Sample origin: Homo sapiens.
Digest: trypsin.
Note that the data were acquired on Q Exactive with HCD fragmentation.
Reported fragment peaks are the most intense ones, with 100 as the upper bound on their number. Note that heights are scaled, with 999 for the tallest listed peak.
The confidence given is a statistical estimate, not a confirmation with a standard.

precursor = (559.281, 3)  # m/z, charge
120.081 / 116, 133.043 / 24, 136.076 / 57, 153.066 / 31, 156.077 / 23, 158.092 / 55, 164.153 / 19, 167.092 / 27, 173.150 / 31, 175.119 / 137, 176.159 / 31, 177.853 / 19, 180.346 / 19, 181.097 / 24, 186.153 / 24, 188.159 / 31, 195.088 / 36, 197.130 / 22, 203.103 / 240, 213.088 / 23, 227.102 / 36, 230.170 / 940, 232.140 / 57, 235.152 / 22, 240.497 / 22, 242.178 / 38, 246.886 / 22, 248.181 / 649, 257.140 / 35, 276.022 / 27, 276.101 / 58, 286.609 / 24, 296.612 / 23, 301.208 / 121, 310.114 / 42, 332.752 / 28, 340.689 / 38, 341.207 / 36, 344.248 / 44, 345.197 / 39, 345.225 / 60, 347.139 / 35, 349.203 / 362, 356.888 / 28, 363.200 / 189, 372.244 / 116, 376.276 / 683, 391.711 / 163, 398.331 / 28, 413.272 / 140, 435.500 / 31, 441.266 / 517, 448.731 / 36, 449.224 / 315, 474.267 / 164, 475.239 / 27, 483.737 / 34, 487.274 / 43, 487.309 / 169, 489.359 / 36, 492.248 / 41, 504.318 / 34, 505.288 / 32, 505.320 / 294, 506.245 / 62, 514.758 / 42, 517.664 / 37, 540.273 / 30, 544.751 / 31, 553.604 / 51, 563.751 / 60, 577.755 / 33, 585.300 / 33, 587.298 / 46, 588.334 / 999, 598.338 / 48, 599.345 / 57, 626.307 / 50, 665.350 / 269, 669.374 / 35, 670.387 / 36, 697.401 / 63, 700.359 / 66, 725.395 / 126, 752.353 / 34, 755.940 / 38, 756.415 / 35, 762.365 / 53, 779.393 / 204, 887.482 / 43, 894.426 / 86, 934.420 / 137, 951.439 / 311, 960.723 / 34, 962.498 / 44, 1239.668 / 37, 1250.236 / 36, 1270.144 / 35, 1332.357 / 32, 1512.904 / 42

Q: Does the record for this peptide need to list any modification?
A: Yes, the peptide carries a TMT 6/10/11-plex tag on the N-terminus, carbamidomethylation on C8 and a TMT 6/10/11-plex tag on K10.

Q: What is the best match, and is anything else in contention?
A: {"(tmt)-PNFHGDNC(cam)EK(tmt)": "firm"}

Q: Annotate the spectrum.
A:
F immonium 120.081
C(cam) immonium 133.043
internal-HG-CO 167.092
internal-HG 195.088
tag ion 230.170
internal-HGD 310.114
b4²⁺ 363.200
y1 376.276
b5²⁺ 391.711
a2 413.272
b2 441.266
b6²⁺ 449.224
y2-H2O 487.309
y2 505.320
b7²⁺ 506.245
y7²⁺ 544.751
parent-NH3³⁺ 553.604
b3 588.334
y3 665.350
a4 697.401
b4 725.395
y4-NH3 762.365
y4 779.393
y5 894.426
y6-NH3 934.420
y6 951.439

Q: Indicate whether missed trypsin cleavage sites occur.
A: Count: 0.